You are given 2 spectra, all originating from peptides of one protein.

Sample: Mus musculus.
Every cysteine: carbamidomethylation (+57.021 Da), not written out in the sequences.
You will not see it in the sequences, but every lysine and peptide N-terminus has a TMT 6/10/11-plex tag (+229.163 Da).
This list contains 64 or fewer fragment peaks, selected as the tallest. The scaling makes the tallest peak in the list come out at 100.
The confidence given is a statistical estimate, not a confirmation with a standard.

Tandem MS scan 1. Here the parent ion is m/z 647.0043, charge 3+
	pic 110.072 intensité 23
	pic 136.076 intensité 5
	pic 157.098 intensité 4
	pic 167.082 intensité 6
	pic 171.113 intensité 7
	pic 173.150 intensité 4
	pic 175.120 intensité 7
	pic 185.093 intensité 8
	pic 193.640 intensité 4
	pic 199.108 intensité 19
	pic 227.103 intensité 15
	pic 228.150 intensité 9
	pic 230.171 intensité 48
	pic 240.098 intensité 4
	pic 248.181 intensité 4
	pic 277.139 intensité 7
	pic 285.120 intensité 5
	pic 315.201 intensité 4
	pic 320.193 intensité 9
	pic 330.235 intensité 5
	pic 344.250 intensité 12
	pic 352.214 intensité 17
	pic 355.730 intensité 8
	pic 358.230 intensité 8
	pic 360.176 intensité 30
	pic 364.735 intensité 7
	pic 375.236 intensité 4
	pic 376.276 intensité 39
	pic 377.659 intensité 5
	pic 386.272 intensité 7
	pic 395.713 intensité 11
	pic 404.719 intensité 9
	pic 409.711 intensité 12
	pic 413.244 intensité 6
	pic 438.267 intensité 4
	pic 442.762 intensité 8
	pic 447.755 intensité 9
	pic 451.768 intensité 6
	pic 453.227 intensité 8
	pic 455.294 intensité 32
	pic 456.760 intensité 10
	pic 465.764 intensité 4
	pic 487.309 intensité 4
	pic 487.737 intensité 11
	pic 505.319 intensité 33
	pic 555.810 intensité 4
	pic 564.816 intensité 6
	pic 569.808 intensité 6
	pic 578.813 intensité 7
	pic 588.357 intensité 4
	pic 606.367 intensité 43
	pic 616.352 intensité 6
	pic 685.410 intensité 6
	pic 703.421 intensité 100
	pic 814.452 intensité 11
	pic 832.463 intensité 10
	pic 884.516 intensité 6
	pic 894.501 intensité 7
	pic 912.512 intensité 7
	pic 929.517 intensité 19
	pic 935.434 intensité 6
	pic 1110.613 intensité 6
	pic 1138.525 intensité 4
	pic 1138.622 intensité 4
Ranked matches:
- RS[+79.9663]PSVSSPEPTEK | good, 95%
Peaks accounted for: 703.421 y_4, 230.171 whole tag, 606.367 y_3, 376.276 y_1, 505.319 y_2, 455.294 b_2-H3PO4, 360.176 b_4-H2O²⁺, 929.517 y_6, 199.108 int(PT), 352.214 y_4²⁺, 227.103 int(PE), 409.711 b_5-H2O²⁺, 814.452 y_5-H2O, 456.760 b_7-H3PO4²⁺, 832.463 y_5, 228.150 b_2-H3PO4²⁺, 320.193 b_4-H3PO4²⁺, 453.227 b_6-H2O²⁺, 185.093 int(PS), 912.512 b_7-H3PO4, 386.272 b_1, 277.139 b_2²⁺, 171.113 int(PT-CO), 167.082 int(PS-H2O), 413.244 b_6-H3PO4²⁺, 685.410 y_4-H2O, 569.808 b_9-H3PO4²⁺, 588.357 y_3-H2O, 193.640 b_1²⁺, 487.309 y_2-H2O, 157.098 int(PS-CO)

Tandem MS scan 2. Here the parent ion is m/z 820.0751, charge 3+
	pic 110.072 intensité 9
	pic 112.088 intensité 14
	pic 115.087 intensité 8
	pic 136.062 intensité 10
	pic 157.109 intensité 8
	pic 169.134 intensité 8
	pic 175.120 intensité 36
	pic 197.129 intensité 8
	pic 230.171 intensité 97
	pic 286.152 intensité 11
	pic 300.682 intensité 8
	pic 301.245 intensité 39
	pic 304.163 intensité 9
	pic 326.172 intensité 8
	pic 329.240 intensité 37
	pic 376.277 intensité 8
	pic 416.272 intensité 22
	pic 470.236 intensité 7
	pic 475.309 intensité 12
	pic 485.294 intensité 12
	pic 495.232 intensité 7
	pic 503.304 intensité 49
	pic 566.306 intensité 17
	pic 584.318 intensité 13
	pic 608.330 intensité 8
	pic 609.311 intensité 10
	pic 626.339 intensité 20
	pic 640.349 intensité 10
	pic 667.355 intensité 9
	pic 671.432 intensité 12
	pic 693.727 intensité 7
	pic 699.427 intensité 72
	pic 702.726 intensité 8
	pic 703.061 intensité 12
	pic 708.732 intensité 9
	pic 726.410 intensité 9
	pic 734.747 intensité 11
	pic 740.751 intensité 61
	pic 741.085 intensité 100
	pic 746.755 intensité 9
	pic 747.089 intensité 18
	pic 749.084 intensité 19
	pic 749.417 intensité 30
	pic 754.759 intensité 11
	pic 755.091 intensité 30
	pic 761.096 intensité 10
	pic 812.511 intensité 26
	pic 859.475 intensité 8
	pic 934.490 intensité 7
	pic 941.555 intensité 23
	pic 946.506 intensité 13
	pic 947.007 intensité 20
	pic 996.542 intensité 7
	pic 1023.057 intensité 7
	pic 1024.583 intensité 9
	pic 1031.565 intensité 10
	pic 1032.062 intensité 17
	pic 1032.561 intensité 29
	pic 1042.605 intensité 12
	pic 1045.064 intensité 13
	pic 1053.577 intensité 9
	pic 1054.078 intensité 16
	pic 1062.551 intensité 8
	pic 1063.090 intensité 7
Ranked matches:
- VSSPVLETVQQRT[+79.9663]PS[+79.9663]RER | firm, 98%
Peaks accounted for: 230.171 whole tag, 699.427 b_5, 503.304 b_3, 301.245 a_1, 329.240 b_1, 175.120 y_1, 812.511 b_6, 941.555 b_7, 416.272 b_2, 626.339 y_5-H3PO4, 112.088 immonium R-NH3, 475.309 a_3, 1042.605 b_8, 485.294 b_3-H2O, 671.432 a_5, 286.152 y_2-H2O, 304.163 y_2, 1024.583 b_8-H2O, 157.109 y_1-H2O

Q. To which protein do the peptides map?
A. Serine/arginine repetitive matrix protein 2 (Srrm2, Q8BTI8).